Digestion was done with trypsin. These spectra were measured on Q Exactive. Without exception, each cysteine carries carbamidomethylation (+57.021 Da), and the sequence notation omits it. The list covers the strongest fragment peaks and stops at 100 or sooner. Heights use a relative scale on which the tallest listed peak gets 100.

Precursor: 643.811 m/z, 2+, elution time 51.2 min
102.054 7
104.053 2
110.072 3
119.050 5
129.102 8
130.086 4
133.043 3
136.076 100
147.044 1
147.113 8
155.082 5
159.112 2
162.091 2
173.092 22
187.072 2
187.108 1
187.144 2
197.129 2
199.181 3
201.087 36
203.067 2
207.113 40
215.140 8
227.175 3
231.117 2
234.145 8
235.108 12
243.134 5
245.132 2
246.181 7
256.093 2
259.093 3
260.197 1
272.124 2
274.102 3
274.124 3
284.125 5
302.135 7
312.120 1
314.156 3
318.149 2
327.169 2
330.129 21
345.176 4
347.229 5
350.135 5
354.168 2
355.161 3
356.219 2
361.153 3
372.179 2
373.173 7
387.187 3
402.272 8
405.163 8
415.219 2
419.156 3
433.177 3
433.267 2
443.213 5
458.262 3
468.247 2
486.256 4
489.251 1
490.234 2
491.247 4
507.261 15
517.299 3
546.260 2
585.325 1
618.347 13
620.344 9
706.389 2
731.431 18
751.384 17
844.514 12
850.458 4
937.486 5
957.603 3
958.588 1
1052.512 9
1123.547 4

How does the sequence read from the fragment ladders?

Given a precursor m/z of 643.811 and a charge of 2+, the neutral mass equals 1285.607 Da.

y series, C-terminal residue first, counted from water plus a proton (19.018):
y1 147.113: +128.095 = K
y2 234.145: +87.032 = S
y3 347.229: +113.084 = L/I
y4 507.261: +160.032 = C(+57.02)
y5 620.344: +113.083 = L/I
y6 751.384: +131.040 = M
y7 850.458: +99.074 = V
y8 937.486: +87.028 = S
y9 1052.512: +115.026 = D
y10 1123.547: +71.035 = A
Whole peptide (MH+) minus the last y ion: 163.07 = Y

b ions read from the N-terminal end; the starting point is a proton (1.007):
b2 235.108: +234.101 = a gap (could be A + Y, or F + S, or H + P, in either order)
b3 350.135: +115.027 = D

YADSVMLCLSK is the matched peptide, and its calculated mass is 1285.605 Da. The masses do not tell L from I, so that choice is not read from the ladders.

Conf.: confident
Labelled peaks:
136.076: imm(Y)
207.113: a2
751.384: y6
507.261: y4
235.108: b2
620.344: y5
1052.512: y9
234.145: y2
147.113: y1
405.163: internal MLC
129.102: y1-H2O
373.173: internal ADSV
302.135: internal DSV
347.229: y3
350.135: b3
284.125: internal DSV-H2O
937.486: y8
1123.547: y10
850.458: y7
130.086: y1-NH3
274.124: internal LC
133.043: imm(C(cam))
361.153: internal CLS
274.102: internal ADS
433.177: internal DSVM
419.156: b4-H2O
203.067: internal DS
245.132: internal ML
490.234: y4-NH3
256.093: internal ADS-H2O
318.149: internal SVM
231.117: internal VM
104.053: imm(M)
187.072: internal AD
159.112: internal SV-CO
187.108: internal SV
489.251: y4-H2O
Probable co-eluting peptide: AEELIITDGVVK (2+, m/z 643.87): b2 201.087, y2 246.181, b3 330.129, y4 402.272, b4 443.213, y5 517.299, y6 618.347, y7 731.431, y8 844.514, y9 957.603